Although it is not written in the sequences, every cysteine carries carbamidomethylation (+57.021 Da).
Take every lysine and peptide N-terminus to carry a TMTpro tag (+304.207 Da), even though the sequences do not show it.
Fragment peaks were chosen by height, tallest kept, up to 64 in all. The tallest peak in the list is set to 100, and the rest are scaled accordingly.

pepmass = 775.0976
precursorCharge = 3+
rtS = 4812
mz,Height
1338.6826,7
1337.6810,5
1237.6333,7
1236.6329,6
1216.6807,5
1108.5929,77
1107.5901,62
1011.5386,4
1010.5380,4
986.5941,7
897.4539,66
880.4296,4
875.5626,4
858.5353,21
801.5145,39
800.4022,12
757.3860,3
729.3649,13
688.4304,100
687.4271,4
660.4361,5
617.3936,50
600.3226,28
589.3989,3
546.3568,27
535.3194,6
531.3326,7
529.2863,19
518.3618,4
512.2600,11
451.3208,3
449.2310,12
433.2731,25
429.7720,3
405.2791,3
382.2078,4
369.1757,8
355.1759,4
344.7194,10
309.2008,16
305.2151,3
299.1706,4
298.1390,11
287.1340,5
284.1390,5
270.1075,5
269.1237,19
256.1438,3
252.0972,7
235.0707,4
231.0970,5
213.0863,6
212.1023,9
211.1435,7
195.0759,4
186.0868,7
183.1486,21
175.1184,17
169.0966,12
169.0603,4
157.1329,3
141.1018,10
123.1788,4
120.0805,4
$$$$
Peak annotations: 175.1184 = y1, 529.2863 = y4, 600.3226 = y5, 729.3649 = y6, 800.4022 = y7, 897.4539 = y8, 449.2310 = y8++, 1010.5380 = y9, 1107.5901 = y10, 1236.6329 = y11, 1337.6810 = y12, 433.2731 = b1, 546.3568 = b2, 617.3936 = b3, 688.4304 = b4, 801.5145 = b5, 858.5353 = b6, 986.5941 = b7, 1216.6807 = b9, 512.2600 = y4-NH3, 880.4296 = y8-NH3, 405.2791 = a1, 518.3618 = a2, 589.3989 = a3, 660.4361 = a4, 141.1018 = internal PA-CO, 169.0966 = internal PA, 183.1486 = internal PL-CO, 186.0868 = internal GQ, 211.1435 = internal PL, 213.0863 = internal TE-H2O, 231.0970 = internal TE, 256.1438 = internal PW-CO, 269.1237 = internal GQT-H2O, 284.1390 = internal PW, 287.1340 = internal GQT, 298.1390 = internal PAE, 299.1706 = internal LGQ, 355.1759 = internal APW, 369.1757 = internal PAEA, 305.2151 = tag ion, 1011.5386 = y9 M+1, 1108.5929 = y10 M+1, 1237.6333 = y11 M+1, 1338.6826 = y12 M+1
Suggested sequence: QLAALGQTEPLPAEAPWAR
Confidence in the match: 99%
PTMs: only the fixed ones
Elemental formula: C99[13C]7H168N26[15N]2O30
Error: +2.3 ppm
Matched intensity: 88%
Bonds covered: 16 of 18
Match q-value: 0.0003
Organism: Homo sapiens

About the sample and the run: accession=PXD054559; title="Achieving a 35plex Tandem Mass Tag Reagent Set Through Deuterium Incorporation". Organism of origin: Homo sapiens. Experimental condition: material: cells. The proteins were cleaved with trypsin. Fragmented by HCD.